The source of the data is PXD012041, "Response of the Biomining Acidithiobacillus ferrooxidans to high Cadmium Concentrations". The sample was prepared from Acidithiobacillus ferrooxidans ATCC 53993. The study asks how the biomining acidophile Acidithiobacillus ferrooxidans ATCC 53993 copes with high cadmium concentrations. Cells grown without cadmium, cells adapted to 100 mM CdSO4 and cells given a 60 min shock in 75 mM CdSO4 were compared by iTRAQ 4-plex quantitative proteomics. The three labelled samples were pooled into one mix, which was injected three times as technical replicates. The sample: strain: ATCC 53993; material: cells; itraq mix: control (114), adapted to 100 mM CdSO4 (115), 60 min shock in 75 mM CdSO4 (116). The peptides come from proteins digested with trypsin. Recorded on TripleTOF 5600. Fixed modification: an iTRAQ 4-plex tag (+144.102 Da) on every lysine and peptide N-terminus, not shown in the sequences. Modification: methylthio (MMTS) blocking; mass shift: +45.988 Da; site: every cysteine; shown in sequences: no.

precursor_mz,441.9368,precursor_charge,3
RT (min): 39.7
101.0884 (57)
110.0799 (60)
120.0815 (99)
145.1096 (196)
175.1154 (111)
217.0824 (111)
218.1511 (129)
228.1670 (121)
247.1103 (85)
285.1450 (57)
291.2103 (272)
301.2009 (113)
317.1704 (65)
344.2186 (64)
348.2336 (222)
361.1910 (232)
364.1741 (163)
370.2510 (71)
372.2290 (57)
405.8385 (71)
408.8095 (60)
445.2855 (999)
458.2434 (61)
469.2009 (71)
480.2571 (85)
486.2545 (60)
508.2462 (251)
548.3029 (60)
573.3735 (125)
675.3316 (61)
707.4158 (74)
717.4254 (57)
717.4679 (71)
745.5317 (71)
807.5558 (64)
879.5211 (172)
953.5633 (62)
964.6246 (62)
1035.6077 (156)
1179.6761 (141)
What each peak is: 120.08 F immonium, 145.11 cleaved tag, 291.21 y1, 348.23 y2, 361.19 b2, 370.25 internal KP, 445.29 y3, 480.26 a3, 508.25 b3, 717.47 y4, 879.52 b5
Rank 1: TDFVKPGK
Confidence: good
Not ruled out: -
Mods: only the fixed ones; Theoretical neutral mass: 1322.7924 Da; Error: -2.9 ppm; Share of listed intensity explained: 52%; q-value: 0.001; Species: Acidithiobacillus ferrooxidans; Neutral mass: 1322.789 Da